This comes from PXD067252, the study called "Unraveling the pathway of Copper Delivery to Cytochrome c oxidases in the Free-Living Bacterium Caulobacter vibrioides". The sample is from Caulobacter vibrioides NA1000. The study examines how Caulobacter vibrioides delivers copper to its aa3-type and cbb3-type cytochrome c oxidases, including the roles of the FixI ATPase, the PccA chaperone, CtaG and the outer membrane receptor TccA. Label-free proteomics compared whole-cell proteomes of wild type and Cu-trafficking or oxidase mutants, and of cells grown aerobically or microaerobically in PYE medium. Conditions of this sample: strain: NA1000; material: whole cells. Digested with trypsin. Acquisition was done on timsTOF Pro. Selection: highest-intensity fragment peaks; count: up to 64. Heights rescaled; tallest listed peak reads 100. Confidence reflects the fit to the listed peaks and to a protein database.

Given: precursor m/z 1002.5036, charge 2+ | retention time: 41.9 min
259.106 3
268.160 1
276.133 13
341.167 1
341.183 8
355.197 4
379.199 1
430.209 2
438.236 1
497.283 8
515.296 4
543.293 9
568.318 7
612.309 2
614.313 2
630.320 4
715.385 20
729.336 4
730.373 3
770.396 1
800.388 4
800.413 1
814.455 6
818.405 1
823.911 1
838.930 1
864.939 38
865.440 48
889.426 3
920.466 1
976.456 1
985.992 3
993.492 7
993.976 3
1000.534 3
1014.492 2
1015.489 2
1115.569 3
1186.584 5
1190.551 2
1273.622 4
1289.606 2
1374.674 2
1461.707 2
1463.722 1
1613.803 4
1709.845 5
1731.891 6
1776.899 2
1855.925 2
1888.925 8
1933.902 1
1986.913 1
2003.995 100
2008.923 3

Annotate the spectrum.
y3+ at 341.183 | y4+ at 497.283 | y5+ at 568.318 | y6+ at 715.385 | y7+ at 814.455 | y8+ at 1000.534 | y9+ at 1115.569 | y10+ at 1186.584 | y11+ at 1273.622 | y12+ at 1374.674 | y13+ at 1461.707 | y16++ at 864.939 | b2+ at 276.133 | b4+ at 430.209 | b5+ at 543.293 | b6+ at 630.320 | b8+ at 818.405 | b9+ at 889.426 | b11+ at 1190.551 | b12+ at 1289.606 | b17+ at 1888.925 | y15-H2O+ at 1613.803 | y17-NH3++ at 920.466 | b2-NH3+ at 259.106 | b6-H2O+ at 612.309 | b8-H2O+ at 800.388 | b15-NH3++ at 823.911 | a5+ at 515.296 | precursor-H2O++ at 993.492 | precursor-NH3++ at 993.976 | precursor+ at 2003.995 | int(PGLS) at 355.197 | y16++ M+1 at 865.440

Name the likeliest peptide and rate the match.
#1 FQPGLSTSADWVFARPQP, 0.99

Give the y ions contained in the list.
y3, y4, y5, y6, y7, y8, y9, y10, y11, y12, y13 and y16.

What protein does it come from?
UPF0246 protein CCNA_03496 (CCNA_03496, B8H5B6), residues 238 to 255.

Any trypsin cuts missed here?
Missed cleavages: none.